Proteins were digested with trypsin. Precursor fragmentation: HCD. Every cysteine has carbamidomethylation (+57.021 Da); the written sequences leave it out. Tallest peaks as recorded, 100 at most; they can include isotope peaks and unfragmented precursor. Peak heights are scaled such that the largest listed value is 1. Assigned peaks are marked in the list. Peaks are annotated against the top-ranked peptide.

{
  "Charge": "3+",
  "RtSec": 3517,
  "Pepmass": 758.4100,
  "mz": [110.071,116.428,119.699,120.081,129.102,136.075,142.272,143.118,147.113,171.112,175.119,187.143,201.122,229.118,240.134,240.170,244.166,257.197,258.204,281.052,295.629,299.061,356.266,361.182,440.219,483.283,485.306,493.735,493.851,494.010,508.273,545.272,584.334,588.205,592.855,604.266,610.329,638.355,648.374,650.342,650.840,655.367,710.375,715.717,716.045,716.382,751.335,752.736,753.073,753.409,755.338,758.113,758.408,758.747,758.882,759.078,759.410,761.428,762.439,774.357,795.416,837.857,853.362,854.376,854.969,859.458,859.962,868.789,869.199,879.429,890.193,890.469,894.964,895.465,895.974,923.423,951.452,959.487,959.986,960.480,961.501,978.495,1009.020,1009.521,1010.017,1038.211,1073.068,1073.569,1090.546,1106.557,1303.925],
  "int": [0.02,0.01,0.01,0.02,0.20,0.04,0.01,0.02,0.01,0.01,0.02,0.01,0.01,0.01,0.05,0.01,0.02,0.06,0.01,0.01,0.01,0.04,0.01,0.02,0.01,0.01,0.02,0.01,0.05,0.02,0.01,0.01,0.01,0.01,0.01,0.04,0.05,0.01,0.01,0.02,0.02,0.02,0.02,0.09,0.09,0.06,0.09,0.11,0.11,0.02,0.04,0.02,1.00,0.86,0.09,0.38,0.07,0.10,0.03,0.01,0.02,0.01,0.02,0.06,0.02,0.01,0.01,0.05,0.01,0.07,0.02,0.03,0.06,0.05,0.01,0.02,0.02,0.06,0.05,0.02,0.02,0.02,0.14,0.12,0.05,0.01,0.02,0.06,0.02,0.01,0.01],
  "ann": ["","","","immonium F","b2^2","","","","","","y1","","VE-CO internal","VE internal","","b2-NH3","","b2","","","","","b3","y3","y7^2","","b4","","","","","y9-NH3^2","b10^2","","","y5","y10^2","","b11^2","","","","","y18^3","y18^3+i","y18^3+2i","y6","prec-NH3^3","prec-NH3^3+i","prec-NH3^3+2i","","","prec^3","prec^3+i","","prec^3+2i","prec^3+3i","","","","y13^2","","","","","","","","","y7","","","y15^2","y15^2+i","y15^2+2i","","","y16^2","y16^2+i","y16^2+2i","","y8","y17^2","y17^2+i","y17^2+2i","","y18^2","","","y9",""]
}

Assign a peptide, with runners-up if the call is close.
KKVEAQLQELQVKFNEGER
Assignment confidence: 0.99